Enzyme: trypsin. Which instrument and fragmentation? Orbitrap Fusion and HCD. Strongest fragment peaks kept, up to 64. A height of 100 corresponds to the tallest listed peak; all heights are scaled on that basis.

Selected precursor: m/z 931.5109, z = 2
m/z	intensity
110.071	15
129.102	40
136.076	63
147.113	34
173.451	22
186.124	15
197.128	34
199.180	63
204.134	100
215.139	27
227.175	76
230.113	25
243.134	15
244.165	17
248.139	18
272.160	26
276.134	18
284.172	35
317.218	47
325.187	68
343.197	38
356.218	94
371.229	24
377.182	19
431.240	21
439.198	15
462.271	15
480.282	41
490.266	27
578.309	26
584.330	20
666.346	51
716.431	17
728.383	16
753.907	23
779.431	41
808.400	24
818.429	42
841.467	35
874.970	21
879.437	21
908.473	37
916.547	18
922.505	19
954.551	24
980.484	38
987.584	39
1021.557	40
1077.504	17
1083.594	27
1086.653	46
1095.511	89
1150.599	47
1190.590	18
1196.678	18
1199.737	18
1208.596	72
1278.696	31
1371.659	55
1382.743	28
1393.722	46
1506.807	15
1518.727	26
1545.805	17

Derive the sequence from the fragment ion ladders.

Charge 2+ and m/z 931.5109 put the neutral mass of the precursor at 1861.007 Da.

The y ions, taken from the C-terminus, build up from water plus a proton (19.018):
y1 147.113: +128.095 = K
y2 204.134: +57.021 = G
y3 317.218: +113.084 = L/I
y4 480.282: +163.064 = Y
y ion 666.346: +186.064 = a gap that fits W, or A + D, or E + G (order open)
y ion 779.431: +113.085 = L/I
y ion 908.473: +129.042 = E
y ion 1021.557: +113.084 = L/I
y ion 1150.599: +129.042 = E
y ion 1278.696: +128.097 = K
y ion 1393.722: +115.026 = D
y ion 1506.807: +113.085 = L/I
Subtracting the last y ion from MH+: 355.21 = a gap, left open

b series from the N-terminal end, starting value H+ (1.007):
b2 227.175: +226.168 = a mass that would fit L/I + L/I
b3 356.218: +129.043 = E
b5 584.330: +228.112 = a gap that fits D + L/I, or E + V, or M + P (order open)
b7 841.467: +257.137 = a gap that fits E + K, or R + T (order open)
b8 954.551: +113.084 = L/I
b9 1083.594: +129.043 = E
b10 1196.678: +113.084 = L/I
b ion 1382.743: +186.065 = a gap that fits W, or A + D, or E + G (order open)
b ion 1545.805: +163.062 = Y
Spacing between the final b ion and MH+ minus water: 298.20 = a gap, left open

These singly charged ions give only part of the sequence: [226.168]ELDKELEL[186.065]YLGK. Any L could be I.

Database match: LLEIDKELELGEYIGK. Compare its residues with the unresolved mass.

LL accounts for the 226.168 gap (calc. 226.168).
GE accounts for the 186.065 gap (calc. 186.064).
Whole peptide: calculated 1861.008 Da, measured 1861.007.

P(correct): 99%
Labelled peaks: 129.102 (y1-H2O), 136.076 (Imm-Y), 147.113 (y1), 186.124 (y2-H2O), 199.180 (a2), 204.134 (y2), 227.175 (b2), 243.134 (internal-LE), 317.218 (y3), 356.218 (b3), 371.229 (internal-KEL), 462.271 (y4-H2O), 480.282 (y4), 584.330 (b5), 666.346 (y6), 753.907 (y13²⁺), 779.431 (y7), 818.429 (y14²⁺), 841.467 (b7), 874.970 (y15²⁺), 908.473 (y8), 922.505 (precursor-H2O²⁺), 954.551 (b8), 1021.557 (y9), 1083.594 (b9), 1150.599 (y10), 1196.678 (b10), 1278.696 (y11), 1382.743 (b12), 1393.722 (y12), 1506.807 (y13), 1545.805 (b13)
Likely interfering peptide: LTQFYIDTATEFFHK (2+, m/z 930.96): 215.139 (b2), 284.172 (y2), 343.197 (b3), 431.240 (y3), 490.266 (b4), 578.309 (y4), 808.400 (y6), 879.437 (y7), 980.484 (y8), 1095.511 (y9), 1208.596 (y10), 1371.659 (y11), 1518.727 (y12)